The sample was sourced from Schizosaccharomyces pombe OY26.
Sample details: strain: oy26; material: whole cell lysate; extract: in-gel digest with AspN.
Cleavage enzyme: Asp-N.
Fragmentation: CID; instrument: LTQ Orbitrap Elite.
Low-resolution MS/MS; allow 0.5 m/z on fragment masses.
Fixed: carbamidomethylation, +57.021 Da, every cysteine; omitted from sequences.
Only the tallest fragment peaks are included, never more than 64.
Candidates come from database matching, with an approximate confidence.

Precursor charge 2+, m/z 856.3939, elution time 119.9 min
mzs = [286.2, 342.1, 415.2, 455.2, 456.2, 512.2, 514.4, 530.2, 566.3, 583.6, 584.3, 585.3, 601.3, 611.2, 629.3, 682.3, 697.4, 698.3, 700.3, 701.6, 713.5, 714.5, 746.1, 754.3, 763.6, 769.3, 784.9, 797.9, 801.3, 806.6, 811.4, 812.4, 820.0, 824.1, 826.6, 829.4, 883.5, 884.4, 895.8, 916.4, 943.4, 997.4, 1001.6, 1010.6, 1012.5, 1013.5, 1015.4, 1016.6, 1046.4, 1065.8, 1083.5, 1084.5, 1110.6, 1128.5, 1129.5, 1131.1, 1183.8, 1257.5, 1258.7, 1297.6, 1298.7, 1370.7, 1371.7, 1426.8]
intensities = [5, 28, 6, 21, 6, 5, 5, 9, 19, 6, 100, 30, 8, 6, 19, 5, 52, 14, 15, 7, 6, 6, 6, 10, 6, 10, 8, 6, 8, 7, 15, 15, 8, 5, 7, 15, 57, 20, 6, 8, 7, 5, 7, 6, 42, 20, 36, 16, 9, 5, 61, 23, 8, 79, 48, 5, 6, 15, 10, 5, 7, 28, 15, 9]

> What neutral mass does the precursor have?
The expression (m/z − 1.00728) × 2 evaluates to 1710.773 Da.

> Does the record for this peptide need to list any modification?
The answer is no.

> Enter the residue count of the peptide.
15 residues in total.

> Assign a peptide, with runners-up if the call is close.
DAVEDVAEWLEIHGE
Reliability: 0.99

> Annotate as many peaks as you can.
342.1 y3, 455.2 y4, 584.3 y5, 697.4 y6, 883.5 y7, 1012.5 y8, 1083.5 y9, 1297.6 y11, 1426.8 y12, 763.6 y13^2+, 286.2 b3, 415.2 b4, 530.2 b5, 629.3 b6, 700.3 b7, 829.4 b8, 1015.4 b9, 1128.5 b10, 1257.5 b11, 1370.7 b12, 566.3 y5-H2O, 512.2 b5-H2O, 611.2 b6-H2O, 682.3 b7-H2O, 811.4 b8-H2O, 997.4 b9-H2O, 1110.6 b10-H2O, 601.3 a6, 801.3 a8, 754.3 b13^2+ or y13-H2O^2+, 456.2 y4 isotope, 585.3 y5 isotope, 698.3 y6 isotope, 884.4 y7 isotope, 1013.5 y8 isotope, 1016.6 b9 isotope, 1084.5 y9 isotope, 1129.5 b10 isotope, 1258.7 b11 isotope, 1371.7 b12 isotope

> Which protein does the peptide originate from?
Endoplasmic reticulum chaperone BiP (bip1, P36604), residues 601 to 615.

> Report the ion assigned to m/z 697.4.
m/z 697.4, ion y6, the last 6 residues (LEIHGE), charge 1+.